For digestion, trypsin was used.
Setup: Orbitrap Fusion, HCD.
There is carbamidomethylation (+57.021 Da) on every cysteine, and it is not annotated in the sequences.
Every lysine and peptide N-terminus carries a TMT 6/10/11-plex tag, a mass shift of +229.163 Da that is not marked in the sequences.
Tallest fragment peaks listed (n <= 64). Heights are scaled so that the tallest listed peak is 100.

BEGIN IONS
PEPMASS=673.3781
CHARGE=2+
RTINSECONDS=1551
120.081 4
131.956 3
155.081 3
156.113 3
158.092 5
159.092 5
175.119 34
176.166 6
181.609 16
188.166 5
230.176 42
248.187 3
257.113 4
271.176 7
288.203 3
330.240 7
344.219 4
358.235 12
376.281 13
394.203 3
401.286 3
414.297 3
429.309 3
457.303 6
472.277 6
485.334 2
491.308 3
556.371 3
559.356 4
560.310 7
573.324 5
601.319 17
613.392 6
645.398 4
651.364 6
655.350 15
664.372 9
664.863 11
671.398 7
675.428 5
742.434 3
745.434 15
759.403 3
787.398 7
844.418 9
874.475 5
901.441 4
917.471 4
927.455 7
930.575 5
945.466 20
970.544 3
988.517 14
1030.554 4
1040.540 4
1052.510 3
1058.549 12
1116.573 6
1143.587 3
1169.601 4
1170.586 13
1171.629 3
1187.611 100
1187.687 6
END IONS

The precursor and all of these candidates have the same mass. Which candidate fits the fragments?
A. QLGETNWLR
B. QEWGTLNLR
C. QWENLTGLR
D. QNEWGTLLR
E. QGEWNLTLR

Option D.

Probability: 0.99
What each peak is: 175.119 = y1 | 945.466 = b6 | 601.319 = b3 | 745.434 = y6 | 988.517 = y8 | 1058.549 = b7 | 358.235 = b1 | 664.863 = prec-NH3²⁺ | 844.418 = b5 | 664.372 = prec-H2O²⁺ | 927.455 = b6-H2O | 330.240 = a1 | 271.176 = y2-NH3 | 787.398 = b4 | 472.277 = b2 | 159.092 = imm W | 874.475 = y7 | 573.324 = a3 | 158.092 = y1-NH3 | 1030.554 = a7 | 559.356 = y5 | 1040.540 = b7-H2O | 917.471 = a6 | 288.203 = y2 | 1171.629 = b8 | 759.403 = a4 | 401.286 = y3